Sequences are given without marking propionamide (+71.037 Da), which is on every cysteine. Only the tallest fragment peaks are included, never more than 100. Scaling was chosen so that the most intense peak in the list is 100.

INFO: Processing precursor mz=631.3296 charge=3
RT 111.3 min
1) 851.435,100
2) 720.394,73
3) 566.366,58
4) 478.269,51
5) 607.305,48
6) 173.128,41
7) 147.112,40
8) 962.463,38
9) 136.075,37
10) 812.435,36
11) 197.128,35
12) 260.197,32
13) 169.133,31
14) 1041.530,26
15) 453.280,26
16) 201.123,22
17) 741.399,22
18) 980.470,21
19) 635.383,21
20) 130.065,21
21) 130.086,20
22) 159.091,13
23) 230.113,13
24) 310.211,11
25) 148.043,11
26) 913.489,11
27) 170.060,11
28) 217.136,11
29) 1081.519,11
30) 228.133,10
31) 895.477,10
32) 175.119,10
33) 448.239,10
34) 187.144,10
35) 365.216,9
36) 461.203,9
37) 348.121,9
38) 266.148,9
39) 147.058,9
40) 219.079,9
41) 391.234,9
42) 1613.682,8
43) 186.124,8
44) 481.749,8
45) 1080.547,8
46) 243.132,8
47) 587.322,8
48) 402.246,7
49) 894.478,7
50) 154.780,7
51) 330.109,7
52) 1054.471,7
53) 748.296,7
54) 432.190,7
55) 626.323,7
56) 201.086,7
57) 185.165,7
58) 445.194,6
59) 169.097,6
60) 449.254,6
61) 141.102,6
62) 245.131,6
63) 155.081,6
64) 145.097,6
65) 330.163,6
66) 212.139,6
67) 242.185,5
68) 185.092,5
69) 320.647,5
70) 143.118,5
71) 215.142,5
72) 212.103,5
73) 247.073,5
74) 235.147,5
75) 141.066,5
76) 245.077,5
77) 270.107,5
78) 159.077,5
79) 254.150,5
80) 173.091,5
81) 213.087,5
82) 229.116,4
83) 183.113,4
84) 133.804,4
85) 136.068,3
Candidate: AGKPVICATQ[Deamidated]MLESMIK (very likely, 95%)
PTMs: deamidation on Q10 | Formula: C81H142N20O25S3 | Cleavages seen: 11 of 16 | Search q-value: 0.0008 | From protein: Pyruvate kinase PKM (PKM, P14618) | Protein positions: 320-336 | Organism: Homo sapiens
Assigned peaks: y1 (147.112) | y2 (260.197) | y3 (391.234) | y4 (478.269) | y5 (607.305) | y6 (720.394) | y7 (851.435) | y8 (980.470) | y9 (1081.519) | b5 (453.280) | b6 (566.366) | b10 (1041.530) | y1-NH3 (130.086) | y2-H2O (242.185) | y8-H2O (962.463) | b4-NH3²⁺ (169.097) | b9-H2O (894.478) | b9-NH3 (895.477) | b9-NH3²⁺ (448.239) | int(AT-CO) (145.097) | int(AT-H2O) (155.081) | int(PV-CO) (169.133) | int(AT) (173.091) | int(GK) (186.124) | int(PV) (197.128) | int(ML-CO) (217.136) | int(SM) (219.079) | int(LE) (243.132) | int(ML) (245.131) | int(PVI) (310.211) | int(ESM-H2O) (330.109) | int(LES) (330.163) | int(ESM) (348.121) | int(MLES) (461.203)

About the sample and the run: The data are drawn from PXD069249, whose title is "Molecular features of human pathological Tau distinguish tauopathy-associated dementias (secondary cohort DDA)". The sample derives from Homo sapiens. Sample conditions: material: brain tissue, Brodmann area 39; extract: sarkosyl-insoluble fraction; clinical group: progressive supranuclear palsy. Digestion was done with trypsin. Instrument: Q Exactive HF; fragmentation: HCD.